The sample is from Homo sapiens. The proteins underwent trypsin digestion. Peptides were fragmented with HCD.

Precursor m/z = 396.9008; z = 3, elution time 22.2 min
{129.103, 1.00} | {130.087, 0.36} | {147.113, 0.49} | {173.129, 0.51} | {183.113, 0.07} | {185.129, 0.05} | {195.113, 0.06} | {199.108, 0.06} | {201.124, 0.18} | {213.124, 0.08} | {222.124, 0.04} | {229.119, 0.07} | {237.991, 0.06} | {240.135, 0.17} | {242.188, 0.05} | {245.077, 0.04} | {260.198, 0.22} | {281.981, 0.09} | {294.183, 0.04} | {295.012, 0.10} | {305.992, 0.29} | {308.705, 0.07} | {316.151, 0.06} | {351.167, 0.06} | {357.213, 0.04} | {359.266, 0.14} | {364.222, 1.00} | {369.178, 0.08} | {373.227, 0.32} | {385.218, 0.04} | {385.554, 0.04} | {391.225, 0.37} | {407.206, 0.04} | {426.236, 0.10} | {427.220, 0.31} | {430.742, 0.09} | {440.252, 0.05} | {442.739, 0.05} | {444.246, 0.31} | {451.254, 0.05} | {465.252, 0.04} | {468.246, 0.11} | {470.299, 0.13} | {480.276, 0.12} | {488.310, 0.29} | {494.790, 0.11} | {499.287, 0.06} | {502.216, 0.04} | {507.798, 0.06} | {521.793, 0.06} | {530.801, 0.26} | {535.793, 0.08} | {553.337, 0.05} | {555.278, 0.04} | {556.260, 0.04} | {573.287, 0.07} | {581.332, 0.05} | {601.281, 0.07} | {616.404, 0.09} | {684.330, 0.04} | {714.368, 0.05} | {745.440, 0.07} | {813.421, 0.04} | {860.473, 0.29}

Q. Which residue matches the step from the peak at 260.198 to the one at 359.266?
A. The gap equals 99.068 and corresponds to valine (V), which has a residue mass of 99.068.

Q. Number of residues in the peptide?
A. The peptide has 10 residues.

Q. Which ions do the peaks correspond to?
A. y1 +K 147.113, y2 +L 260.198, y3 +V 359.266, y4 +E 488.310, y5 +K 616.404, y5²⁺ 308.705, y6 +E 745.440, y6²⁺ 373.227, y7 +D 860.473, y7²⁺ 430.742, y8²⁺ +V 480.276, y9²⁺ +T 530.801, b4 444.246, b5 +E 573.287, b8²⁺ +KEV 465.252, b9²⁺ +L 521.793, y1-H2O 129.103, y1-NH3 130.087, y2-H2O 242.188, y4-H2O 470.299, y6-H2O²⁺ 364.222, b2-NH3 213.124, b4-H2O 426.236, b4-NH3 427.220, b5-H2O 555.278, b5-NH3 556.260, b7-NH3²⁺ 407.206, precursor-NH3³⁺ 391.225, TV-CO internal 173.129, TV-H2O internal 183.113, TV internal 201.124, EV internal 229.119, DE internal 245.077, TVD internal 316.151, KEV internal 357.213, DEKE internal 502.216

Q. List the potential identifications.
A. KTVDEKEVLK
Match confidence: firm, 99%